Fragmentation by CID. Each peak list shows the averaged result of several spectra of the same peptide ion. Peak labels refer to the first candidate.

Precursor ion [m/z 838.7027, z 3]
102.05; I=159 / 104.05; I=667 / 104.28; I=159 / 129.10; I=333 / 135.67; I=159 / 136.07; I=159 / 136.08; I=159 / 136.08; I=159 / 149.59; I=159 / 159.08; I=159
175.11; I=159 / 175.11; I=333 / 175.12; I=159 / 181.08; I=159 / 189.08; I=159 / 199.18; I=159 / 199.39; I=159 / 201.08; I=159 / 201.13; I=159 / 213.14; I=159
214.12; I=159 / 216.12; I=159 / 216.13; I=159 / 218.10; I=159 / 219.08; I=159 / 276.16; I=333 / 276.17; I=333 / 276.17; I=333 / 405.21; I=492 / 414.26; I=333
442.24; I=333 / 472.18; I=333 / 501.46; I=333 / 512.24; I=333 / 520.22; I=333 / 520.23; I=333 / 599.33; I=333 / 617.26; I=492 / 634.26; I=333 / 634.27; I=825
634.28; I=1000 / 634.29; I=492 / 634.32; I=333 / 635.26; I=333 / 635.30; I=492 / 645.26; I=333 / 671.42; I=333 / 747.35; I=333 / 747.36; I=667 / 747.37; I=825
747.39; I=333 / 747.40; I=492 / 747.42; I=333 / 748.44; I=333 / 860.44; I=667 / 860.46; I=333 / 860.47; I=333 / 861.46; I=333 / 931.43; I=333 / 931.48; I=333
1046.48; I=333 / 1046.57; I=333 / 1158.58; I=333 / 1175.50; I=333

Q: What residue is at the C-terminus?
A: R (arginine).

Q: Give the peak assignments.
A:
- Imm-E, 102.05
- Imm-M, 104.05
- a2, 129.10
- Imm-Y, 136.08
- y1, 175.12
- b3, 214.12
- y2, 276.17
- y3, 405.21
- b5, 442.24
- y4, 520.23
- y5-NH3, 617.26
- y5, 634.28
- y6, 747.36
- y7, 860.44
- b10, 931.43
- y8, 931.48
- y9, 1046.48

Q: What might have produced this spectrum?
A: GVGDIDASTDYNMEDALLNDETR
Reliability: 99%

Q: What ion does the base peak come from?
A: m/z 634.28 is y5: the last 5 residues (NDETR), charge 1+.

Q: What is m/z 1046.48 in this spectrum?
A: m/z 1046.48 corresponds to y9, i.e. the last 9 residues (DALLNDETR), charge 1+.

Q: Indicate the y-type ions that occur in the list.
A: y1, y2, y3, y4, y5, y6, y7, y8 and y9.